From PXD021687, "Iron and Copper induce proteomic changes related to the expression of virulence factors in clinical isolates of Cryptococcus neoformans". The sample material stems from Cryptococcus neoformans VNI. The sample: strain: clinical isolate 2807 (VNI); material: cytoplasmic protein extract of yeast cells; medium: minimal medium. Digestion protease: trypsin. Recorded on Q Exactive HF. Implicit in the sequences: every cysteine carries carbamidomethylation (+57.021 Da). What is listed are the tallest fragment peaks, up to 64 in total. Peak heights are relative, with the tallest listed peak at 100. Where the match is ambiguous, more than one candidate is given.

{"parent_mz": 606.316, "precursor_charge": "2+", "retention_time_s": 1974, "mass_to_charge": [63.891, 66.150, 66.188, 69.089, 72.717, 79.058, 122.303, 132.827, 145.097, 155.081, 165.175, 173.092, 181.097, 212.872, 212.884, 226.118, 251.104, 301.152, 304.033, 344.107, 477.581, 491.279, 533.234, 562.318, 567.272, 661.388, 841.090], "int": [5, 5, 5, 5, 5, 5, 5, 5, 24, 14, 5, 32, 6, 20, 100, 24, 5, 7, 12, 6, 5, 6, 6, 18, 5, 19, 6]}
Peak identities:
y5	491.279
y6 +A	562.318
y7 +V	661.388
b2 +AT	173.092
b4 +AG	301.152
b2-H2O	155.081
b3-H2O	226.118
b6-H2O	533.234
a2	145.097
internal SY	251.104
Putative IDs:
1. ATAGSYVASGTVK: 90%
Modified residues: none | Molecular formula: C52H86N14O19 | Calculated monoisotopic mass: 1210.6194 Da | Backbone bonds with an ion: 5 of 12 | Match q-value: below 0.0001 | Protein: proteasome endopeptidase complex (CNAG_05770, J9VWK9) | Residues: 133-145 | Observed mass: 1210.617 Da